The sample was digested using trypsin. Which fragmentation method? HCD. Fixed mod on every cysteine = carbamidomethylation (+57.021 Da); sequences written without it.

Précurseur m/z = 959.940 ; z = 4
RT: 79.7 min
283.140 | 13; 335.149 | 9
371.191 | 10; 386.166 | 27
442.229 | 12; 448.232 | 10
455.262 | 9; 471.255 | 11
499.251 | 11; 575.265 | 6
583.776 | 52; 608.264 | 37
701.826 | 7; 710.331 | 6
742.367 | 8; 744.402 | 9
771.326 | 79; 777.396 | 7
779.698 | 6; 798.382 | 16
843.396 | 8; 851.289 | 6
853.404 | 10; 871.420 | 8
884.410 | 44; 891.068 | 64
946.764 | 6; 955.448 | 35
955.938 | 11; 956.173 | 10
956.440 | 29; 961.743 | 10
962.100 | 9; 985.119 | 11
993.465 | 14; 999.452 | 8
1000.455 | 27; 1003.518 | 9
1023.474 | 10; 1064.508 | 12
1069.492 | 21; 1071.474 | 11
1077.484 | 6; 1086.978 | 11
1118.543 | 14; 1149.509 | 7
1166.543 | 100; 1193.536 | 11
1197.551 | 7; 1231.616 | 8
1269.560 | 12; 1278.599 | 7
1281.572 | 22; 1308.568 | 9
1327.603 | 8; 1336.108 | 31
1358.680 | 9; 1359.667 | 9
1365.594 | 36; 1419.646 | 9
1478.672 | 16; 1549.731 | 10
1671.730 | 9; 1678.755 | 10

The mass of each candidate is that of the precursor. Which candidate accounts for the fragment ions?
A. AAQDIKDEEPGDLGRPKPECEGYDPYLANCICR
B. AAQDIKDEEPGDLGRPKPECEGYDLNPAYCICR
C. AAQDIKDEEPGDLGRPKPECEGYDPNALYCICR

C. In terms of matched b and y ions, the counts are 17 for A, 17 for B and 20 for C.

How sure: 0.99
Ion assignments:
283.140	internal-PNA
335.149	y2
386.166	b4
448.232	y3
471.255	a5
499.251	b5
575.265	y9-17^2+
583.776	y9^2+
608.264	y4
742.367	b7
771.326	y5
798.382	b15^2+
853.404	b8-18
871.420	b8
884.410	y6
891.068	b24^3+
955.448	y7
985.119	b27^3+
1000.455	b9
1069.492	y8
1149.509	y9-17
1166.543	y9
1269.560	b12
1281.572	y10
1336.108	b24^2+